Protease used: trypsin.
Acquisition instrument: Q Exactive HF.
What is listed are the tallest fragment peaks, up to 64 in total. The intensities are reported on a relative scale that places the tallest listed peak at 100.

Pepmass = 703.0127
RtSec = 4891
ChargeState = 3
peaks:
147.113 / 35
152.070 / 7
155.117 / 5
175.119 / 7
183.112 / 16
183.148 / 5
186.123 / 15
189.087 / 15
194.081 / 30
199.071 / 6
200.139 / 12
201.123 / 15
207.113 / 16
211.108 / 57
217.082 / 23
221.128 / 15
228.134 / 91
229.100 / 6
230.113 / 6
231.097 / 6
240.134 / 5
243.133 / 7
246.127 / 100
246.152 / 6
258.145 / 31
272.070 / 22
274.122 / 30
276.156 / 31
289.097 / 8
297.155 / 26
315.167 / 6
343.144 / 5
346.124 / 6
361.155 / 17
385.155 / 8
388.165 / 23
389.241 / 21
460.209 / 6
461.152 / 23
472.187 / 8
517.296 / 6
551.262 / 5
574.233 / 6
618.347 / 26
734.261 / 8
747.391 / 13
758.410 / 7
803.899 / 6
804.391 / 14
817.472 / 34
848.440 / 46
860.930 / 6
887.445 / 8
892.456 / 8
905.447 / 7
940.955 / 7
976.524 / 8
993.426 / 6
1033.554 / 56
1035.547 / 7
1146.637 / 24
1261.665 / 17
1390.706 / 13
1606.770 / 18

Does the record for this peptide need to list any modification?
Yes - carbamidomethylation on C3.

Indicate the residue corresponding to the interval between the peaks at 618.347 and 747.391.
A difference of 129.044 is observed; it matches glutamate (E), residue mass 129.043.

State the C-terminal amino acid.
Lysine, written K.

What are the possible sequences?
VQC(cam)LSEEDLGKTETQLEK - 0.99

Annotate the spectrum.
147.11 = y1; 276.16 = y2; 389.24 = y3; 517.30 = y4; 618.35 = y5; 747.39 = y6; 848.44 = y7; 976.52 = y8; 1033.55 = y9; 1146.64 = y10; 1261.67 = y11; 1390.71 = y12; 1606.77 = y14; 803.90 = y14^2+; 228.13 = b2; 388.17 = b3; 258.15 = y2-H2O; 211.11 = b2-NH3; 200.14 = a2; 183.11 = int(LS-H2O); 186.12 = int(GK); 189.09 = int(SE-CO); 199.07 = int(SE-H2O); 201.12 = int(LS); 217.08 = int(SE); 230.11 = int(TQ); 231.10 = int(TE); 243.13 = int(LE); 246.13 = int(C(cam)L-CO); 274.12 = int(C(cam)L); 289.10 = int(QC(cam)); 343.14 = int(C(cam)LS-H2O); 346.12 = int(SEE); 361.16 = int(C(cam)LS); 461.15 = int(SEED)

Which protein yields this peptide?
Lipocalin/cytosolic fatty-acid binding domain-containing protein (CHL, I1JJ73), residues 173 to 190.

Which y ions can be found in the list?
y1, y2, y3, y4, y5, y6, y7, y8, y9, y10, y11, y12 and y14.

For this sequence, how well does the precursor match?
The theoretical value, m/z 703.0123, yields a relative error of +0.6 ppm.